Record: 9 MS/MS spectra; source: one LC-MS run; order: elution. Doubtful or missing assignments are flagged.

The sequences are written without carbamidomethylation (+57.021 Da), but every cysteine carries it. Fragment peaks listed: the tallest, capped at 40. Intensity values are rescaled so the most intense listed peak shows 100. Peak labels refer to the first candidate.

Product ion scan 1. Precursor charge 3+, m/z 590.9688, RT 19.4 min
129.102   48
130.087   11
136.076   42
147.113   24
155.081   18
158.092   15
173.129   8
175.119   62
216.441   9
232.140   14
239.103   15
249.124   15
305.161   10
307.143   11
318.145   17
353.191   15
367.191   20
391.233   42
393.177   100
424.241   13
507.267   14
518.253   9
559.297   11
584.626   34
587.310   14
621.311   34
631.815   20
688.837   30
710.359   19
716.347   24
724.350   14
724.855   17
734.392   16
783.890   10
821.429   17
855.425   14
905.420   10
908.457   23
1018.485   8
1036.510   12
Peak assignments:
136.076  imm Y
158.092  y(1)-NH3
175.119  y(1)
305.161  y(2)-NH3
367.191  b(5)(2+)
424.241  b(3)-NH3
507.267  y(4)
518.253  b(8)(2+)
584.626  p-NH3(3+)
587.310  b(4)-NH3
621.311  y(5)
631.815  b(10)(2+)
688.837  b(11)(2+)
716.347  b(5)-NH3
724.350  b(12)(2+)
724.855  b(12)(2+)+i
734.392  y(6)
821.429  y(7)
908.457  y(8)
1036.510  y(9)
Sequence: RRQYEQSSLNNAFR selected as M+2
Certainty: confident, 99%
Modifications: none; Bonds covered: 9 of 13; Measured neutral mass: 1769.885 Da (M+2 peak)

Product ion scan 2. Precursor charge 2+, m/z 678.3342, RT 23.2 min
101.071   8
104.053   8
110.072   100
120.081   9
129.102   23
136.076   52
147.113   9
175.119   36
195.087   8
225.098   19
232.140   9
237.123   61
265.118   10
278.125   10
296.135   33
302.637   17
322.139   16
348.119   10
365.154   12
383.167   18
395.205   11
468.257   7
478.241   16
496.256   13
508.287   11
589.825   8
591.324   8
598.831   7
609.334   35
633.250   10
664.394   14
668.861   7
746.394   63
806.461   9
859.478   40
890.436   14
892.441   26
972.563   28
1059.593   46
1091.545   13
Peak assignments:
129.102  y(1)-H2O
136.076  imm Y
147.113  y(1)
237.123  a(2)
265.118  b(2)
322.139  b(3)
633.250  internal PYNEE
892.441  y(7)
1091.545  y(10)
Sequence: TYGAAPYNEEIK
Certainty: tentative, 40%
Also possible: none of these - tentative, 60%
Measured neutral mass: 1354.654 Da

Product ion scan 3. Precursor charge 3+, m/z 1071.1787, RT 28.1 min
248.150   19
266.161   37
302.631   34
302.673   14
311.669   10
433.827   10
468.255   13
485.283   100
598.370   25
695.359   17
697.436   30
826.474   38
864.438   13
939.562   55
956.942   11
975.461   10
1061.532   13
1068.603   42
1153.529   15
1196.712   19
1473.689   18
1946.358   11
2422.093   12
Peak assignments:
248.150  b(2)-H2O
266.161  b(2)
468.255  y(4)-NH3
485.283  y(4)
598.370  y(5)
695.359  b(6)
697.436  y(6)
826.474  y(7)
864.438  y(15)(2+)
939.562  y(8)
1068.603  y(9)
1153.529  b(12)
1196.712  y(10)
Sequence: HKSQVN[Deamidated]GSGDAASQDDESEAKELEVIPNVR selected as M+1
Certainty: fairly confident, 85%
Also possible: none of these - doubtful, 15%
Modifications: deamidation on N6; Bonds covered: 11 of 29; Measured neutral mass: 3210.514 Da (M+1 peak)

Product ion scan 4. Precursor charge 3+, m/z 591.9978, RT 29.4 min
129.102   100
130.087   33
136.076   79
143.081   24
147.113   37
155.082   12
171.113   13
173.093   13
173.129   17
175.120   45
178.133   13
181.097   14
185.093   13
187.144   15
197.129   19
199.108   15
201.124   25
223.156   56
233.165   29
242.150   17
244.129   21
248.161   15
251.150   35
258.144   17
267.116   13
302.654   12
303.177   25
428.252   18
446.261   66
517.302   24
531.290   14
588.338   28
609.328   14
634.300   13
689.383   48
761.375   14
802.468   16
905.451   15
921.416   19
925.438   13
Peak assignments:
129.102  y(1)-H2O
130.087  y(1)-NH3
143.081  b(2)
147.113  y(1)
242.150  b(3)
244.129  internal ATA
248.161  y(2)
428.252  y(4)-H2O
446.261  y(4)
517.302  y(5)
588.338  y(6)
689.383  y(7)
802.468  y(8)
Sequence: AAVTTGGVATAALTAAPTTK selected as M+1
Certainty: fairly confident, 90%
Modifications: none; Bonds covered: 9 of 19; Measured neutral mass: 1772.972 Da (M+1 peak)

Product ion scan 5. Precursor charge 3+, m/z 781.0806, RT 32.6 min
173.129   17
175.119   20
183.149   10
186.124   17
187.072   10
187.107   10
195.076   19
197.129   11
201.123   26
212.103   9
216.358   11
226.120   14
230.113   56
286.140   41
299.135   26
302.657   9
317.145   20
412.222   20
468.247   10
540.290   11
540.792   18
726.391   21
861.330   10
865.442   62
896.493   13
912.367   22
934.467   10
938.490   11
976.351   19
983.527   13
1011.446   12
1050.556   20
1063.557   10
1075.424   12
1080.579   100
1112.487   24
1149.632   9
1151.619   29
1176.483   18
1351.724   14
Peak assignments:
173.129  internal SL-CO
187.107  internal SV
201.123  internal SL
212.103  b(2)-H2O
230.113  b(2)
299.135  b(3)-H2O
317.145  b(3)
412.222  b(4)-H2O
540.290  y(4)
540.792  y(10)(2+)
726.391  y(6)
896.493  y(8)
983.527  y(9)
1063.557  y(10)-NH3
1080.579  y(10)
1151.619  y(11)
1351.724  y(13)
Sequence: TQSLIDSGSVSLAPSGISVQQHK selected as M+2
Certainty: fairly confident, 90%
Modifications: none; Bonds covered: 9 of 22; Measured neutral mass: 2340.220 Da (M+2 peak)

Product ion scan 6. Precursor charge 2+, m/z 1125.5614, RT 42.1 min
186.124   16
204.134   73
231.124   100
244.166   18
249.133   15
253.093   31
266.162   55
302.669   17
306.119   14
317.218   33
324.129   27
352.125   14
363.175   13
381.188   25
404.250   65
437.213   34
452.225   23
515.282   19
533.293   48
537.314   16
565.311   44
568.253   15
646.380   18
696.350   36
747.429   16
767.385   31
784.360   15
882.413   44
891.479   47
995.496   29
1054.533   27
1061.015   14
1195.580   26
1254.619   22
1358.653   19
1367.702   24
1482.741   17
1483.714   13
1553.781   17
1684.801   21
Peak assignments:
186.124  y(2)-H2O
204.134  y(2)
249.133  b(2)-NH3
253.093  internal HD
266.162  b(2)
317.218  y(3)
324.129  internal HDA
363.175  b(3)-H2O
381.188  b(3)
404.250  y(4)
437.213  internal HDAL
452.225  b(4)
515.282  y(5)-H2O
533.293  y(5)
537.314  a(5)
565.311  b(5)
646.380  y(6)
696.350  b(6)
747.429  y(7)
767.385  b(7)
882.413  b(8)
891.479  y(9)
995.496  b(9)
1054.533  y(10)
1061.015  y(20)(2+)
1195.580  b(11)
1254.619  y(12)
1358.653  b(12)
1367.702  y(13)
1482.741  y(14)
1553.781  y(15)
1684.801  y(16)
Sequence: KHDALMADIEAYGSTIESLGK selected as M+1
Certainty: confident, 99%
Modifications: none; Bonds covered: 17 of 20; Measured neutral mass: 2249.108 Da (M+1 peak)

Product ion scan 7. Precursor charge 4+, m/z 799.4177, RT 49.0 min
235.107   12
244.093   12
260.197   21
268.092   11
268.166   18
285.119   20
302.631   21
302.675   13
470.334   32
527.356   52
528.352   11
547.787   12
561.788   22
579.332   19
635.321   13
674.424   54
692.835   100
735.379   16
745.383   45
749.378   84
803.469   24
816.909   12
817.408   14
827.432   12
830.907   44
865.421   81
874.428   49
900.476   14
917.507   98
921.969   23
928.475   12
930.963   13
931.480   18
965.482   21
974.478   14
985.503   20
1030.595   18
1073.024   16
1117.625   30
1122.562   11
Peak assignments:
244.093  internal NE
260.197  y(2)
268.166  internal GPL
470.334  y(4)
527.356  y(5)
561.788  b(10)(2+)
579.332  b(5)
635.321  b(11)(2+)
674.424  y(6)
692.835  b(12)(2+)
749.378  b(13)(2+)
803.469  y(7)
827.432  b(7)
830.907  b(14)(2+)
865.421  b(15)-H2O(2+)
874.428  b(15)(2+)
900.476  y(8)-NH3
917.507  y(8)
921.969  b(16)-H2O(2+)
928.475  b(8)
930.963  b(16)(2+)
965.482  b(17)-H2O(2+)
974.478  b(17)(2+)
985.503  b(9)
1030.595  y(9)
1073.024  b(19)-H2O(2+)
1117.625  y(10)
1122.562  b(10)
Sequence: LPRPDTFTGHFDLYSLSQSINEFGPLLK selected as M+2
Certainty: confident, 99%
Modifications: none; Bonds covered: 20 of 27; Measured neutral mass: 3193.642 Da (M+2 peak)

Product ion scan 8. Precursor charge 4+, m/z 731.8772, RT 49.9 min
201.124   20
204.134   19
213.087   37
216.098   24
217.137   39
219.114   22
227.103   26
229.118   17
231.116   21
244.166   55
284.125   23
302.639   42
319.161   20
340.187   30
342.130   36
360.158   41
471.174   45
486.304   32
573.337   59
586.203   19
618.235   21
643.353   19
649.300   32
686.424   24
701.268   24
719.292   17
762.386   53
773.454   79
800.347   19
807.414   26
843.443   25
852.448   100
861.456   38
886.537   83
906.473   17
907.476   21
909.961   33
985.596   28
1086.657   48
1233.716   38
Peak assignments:
201.124  internal TV
213.087  internal DP
219.114  b(2)
227.103  internal PE
229.118  internal LD
231.116  internal VM
244.166  y(2)
284.125  internal GPE
340.187  internal PEL
342.130  internal PDE
360.158  internal MLD
471.174  internal PDEE
486.304  y(5)
573.337  y(6)
649.300  b(6)
686.424  y(7)
719.292  internal PDEEFT
762.386  b(7)
773.454  y(8)
843.443  b(8)-H2O
852.448  y(16)(2+)
861.456  b(8)
886.537  y(9)
909.961  y(17)(2+)
1086.657  y(11)
1233.716  y(12)
Sequence: FAFGPELVMLDPDEEFTVLSLSGGKPK selected as M+1
Certainty: confident, 99%
Modifications: none; Bonds covered: 14 of 26; Measured neutral mass: 2923.480 Da (M+1 peak)

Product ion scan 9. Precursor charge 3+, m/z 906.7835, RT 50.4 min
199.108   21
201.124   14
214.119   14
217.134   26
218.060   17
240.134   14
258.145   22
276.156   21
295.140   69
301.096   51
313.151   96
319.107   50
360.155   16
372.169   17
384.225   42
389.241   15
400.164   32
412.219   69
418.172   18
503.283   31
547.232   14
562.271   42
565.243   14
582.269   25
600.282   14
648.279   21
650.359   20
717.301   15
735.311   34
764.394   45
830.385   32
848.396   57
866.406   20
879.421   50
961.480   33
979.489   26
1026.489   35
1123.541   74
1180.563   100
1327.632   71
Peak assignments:
199.108  internal PT
201.124  internal TV
214.119  internal NV
218.060  b(2)
258.145  y(2)-H2O
276.156  y(2)
295.140  internal PTN-H2O
301.096  b(3)-H2O
313.151  internal PTN
319.107  b(3)
360.155  internal PFD
389.241  y(3)
400.164  b(4)-H2O
412.219  internal PTNV
418.172  b(4)
503.283  y(4)
547.232  b(5)-H2O
562.271  y(9)(2+)
565.243  b(5)
582.269  y(10)-NH3(2+)
648.279  b(6)-H2O
735.311  b(7)-H2O
764.394  y(6)
848.396  b(8)-H2O
866.406  b(8)
879.421  y(7)
961.480  b(9)-H2O
979.489  b(9)
1026.489  y(8)
1123.541  y(9)
1180.563  y(10)
1327.632  y(11)
Sequence: CGTVFTSIIPTNVFGPFDNFNLEK selected as M+1
Certainty: confident, 98%
Modifications: only the fixed ones; Bonds covered: 15 of 23; Measured neutral mass: 2717.329 Da (M+1 peak)

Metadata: Derived from Echinococcus multilocularis. Experimental condition: material: metacestode vesicle tissue; method: nanoLC C18, Q Exactive, data-dependent label-free. The protease here was trypsin. Fragmentation | HCD.